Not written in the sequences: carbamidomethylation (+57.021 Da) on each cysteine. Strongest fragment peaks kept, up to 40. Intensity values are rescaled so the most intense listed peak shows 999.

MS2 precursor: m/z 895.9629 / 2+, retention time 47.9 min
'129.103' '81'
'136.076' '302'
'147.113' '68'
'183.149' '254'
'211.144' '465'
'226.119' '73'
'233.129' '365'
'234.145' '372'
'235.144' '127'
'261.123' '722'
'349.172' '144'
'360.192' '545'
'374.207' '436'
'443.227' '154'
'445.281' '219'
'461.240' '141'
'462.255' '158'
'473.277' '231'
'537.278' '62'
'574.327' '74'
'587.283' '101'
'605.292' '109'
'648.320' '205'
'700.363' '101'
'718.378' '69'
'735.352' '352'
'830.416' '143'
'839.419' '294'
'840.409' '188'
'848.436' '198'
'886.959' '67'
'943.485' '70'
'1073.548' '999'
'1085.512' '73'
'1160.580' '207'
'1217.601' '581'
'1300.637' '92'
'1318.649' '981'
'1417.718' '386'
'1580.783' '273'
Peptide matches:
#1 IPYVTGSPQLSGELDSK (very high, 99%)
Formula: C79H127N19O28
Monoisotopic mass: 1789.9098 Da
Share of listed intensity explained: 92%
Cleavages seen: 14 of 16
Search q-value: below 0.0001
From protein: High-affinity branched chain amino acid ABC transporter, amino acid-binding protein (FRAAL0792, Q0RSK1)
Protein positions: 91-107
Measured neutral mass: 1789.911 Da
Order not shown by the fragments: P8-Q9, G12-E13
Annotation:
mz,ion
129.103,y1-18
136.076,immonium Y
147.113,y1
183.149,a2
211.144,b2
226.119,int(PQ)
233.129,int(PY-28)
234.145,y2
261.123,int(PY)
349.172,y3
360.192,int(PYV)
374.207,b3
445.281,a4
461.240,int(PYVT)
462.255,y4
473.277,b4
537.278,y10(2+)
574.327,b5
605.292,int(PYVTGS)
648.320,y6
700.363,b7-18
718.378,b7
735.352,y7
839.419,y16(2+)
848.436,y8
886.959,prec-18(2+)
943.485,b9
1073.548,y10
1160.580,y11
1217.601,y12
1300.637,y13-18
1318.649,y13
1417.718,y14
1580.783,y15

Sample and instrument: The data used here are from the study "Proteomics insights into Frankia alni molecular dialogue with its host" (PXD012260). The sample derives from Frankia alni ACN14a. Sample details: strain: ACN14a. The proteins were cleaved with trypsin. Data were collected on Q Exactive.